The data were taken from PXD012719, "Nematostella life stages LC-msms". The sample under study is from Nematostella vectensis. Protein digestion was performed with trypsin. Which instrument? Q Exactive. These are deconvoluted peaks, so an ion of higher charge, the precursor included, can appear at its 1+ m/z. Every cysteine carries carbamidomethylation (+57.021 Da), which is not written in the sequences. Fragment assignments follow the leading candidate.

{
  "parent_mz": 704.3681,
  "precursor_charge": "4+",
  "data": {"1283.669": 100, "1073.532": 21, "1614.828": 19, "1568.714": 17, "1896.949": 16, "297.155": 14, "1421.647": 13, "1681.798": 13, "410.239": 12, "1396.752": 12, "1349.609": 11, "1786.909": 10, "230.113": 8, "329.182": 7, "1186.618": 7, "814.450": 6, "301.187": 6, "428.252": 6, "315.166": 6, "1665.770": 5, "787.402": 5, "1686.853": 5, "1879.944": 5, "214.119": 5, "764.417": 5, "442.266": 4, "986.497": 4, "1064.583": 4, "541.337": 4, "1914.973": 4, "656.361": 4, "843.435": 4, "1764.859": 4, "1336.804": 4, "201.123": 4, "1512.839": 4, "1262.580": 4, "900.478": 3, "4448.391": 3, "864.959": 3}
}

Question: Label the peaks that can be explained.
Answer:
814.450: y7
986.497: y9
1073.532: y10
1186.618: y11
1283.669: y12
1396.752: y13
1614.828: y15
843.435: y16^2
1786.909: y17
1914.973: y18
230.113: b3
329.182: b4
442.266: b5
541.337: b6
656.361: b7
787.402: b8
900.478: b9
1896.949: y18-H2O
301.187: a4
201.123: internal LS

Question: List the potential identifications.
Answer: TAGVIVDMLQTASMIPLSGDSSHSLKR (99%)

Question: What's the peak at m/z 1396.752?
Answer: m/z 1396.752 is y13: the last 13 residues (IPLSGDSSHSLKR), charge 1+.

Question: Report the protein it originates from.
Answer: Ragulator complex protein LAMTOR4 homolog (v1g232793, A7S6M8), residues 39 to 65.

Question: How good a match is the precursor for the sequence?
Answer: Calc. m/z 704.3677, error +0.6 ppm.